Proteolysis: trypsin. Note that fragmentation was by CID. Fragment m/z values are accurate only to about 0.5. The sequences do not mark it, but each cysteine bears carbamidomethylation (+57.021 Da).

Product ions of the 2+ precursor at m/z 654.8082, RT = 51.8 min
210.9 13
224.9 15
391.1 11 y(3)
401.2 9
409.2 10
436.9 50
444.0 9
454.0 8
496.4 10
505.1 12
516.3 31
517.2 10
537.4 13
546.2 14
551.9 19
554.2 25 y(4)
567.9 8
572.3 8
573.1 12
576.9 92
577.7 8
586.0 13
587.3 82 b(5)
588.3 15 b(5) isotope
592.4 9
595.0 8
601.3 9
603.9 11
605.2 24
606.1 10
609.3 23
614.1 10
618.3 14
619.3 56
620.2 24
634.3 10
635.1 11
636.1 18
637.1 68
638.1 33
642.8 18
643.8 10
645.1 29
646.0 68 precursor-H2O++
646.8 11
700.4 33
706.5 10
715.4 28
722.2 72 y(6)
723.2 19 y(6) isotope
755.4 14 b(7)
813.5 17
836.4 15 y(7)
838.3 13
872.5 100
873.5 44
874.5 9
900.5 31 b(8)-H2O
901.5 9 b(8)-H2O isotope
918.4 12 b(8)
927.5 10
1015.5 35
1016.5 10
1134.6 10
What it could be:
1. LVPYNPAYQDE (prob. 55%)
Measured neutral mass: 1307.602 Da